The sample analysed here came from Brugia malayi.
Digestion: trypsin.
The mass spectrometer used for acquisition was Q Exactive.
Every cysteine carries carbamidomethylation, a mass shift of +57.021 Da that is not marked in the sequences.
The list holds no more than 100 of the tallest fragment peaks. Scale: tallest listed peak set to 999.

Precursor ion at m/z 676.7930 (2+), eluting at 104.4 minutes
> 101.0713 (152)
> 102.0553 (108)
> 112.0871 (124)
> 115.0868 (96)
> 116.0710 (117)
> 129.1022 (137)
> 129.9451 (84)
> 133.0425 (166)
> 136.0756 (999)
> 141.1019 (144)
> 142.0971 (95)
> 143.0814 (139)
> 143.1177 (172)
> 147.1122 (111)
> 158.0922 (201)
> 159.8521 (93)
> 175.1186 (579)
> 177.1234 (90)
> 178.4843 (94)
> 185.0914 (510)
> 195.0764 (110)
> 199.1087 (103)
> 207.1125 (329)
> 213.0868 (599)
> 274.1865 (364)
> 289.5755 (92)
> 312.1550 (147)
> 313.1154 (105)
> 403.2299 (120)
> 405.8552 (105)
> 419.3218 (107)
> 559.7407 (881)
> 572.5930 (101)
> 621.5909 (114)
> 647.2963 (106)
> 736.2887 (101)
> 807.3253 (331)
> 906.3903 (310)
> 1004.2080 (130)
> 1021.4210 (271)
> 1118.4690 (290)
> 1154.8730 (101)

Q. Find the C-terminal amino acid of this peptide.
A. R, that is, arginine.

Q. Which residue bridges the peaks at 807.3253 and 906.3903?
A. Spacing 99.0650 -> valine (V), residue mass 99.0684.

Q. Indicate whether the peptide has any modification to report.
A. Negative.

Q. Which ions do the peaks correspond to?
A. y1 175.1186; y2 274.1865; y3 403.2299; y5 647.2963; y6 807.3253; y7 906.3903; y8 1021.4210; y9 1118.4690; y9²⁺ 559.7407; y1-NH3 158.0922; a2 207.1125; int(PD-CO) 185.0914; int(PD) 213.0868; int(PDV) 312.1550; imm(E) 102.0553; imm(R-NH3) 112.0871; imm(C(cam)) 133.0425; imm(Y) 136.0756

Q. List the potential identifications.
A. YAPDVCEDEVR
Estimated confidence: very strong

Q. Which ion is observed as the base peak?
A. The ion imm(Y) gives the peak at m/z 136.0756; it corresponds to the immonium ion of tyrosine.

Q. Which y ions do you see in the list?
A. y1, y2, y3, y5, y6, y7, y8 and y9.

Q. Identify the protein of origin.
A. glutamate dehydrogenase [NAD(P)(+)] (bma-gdh-1.1, A0A0K0JSW1), residues 137 to 147.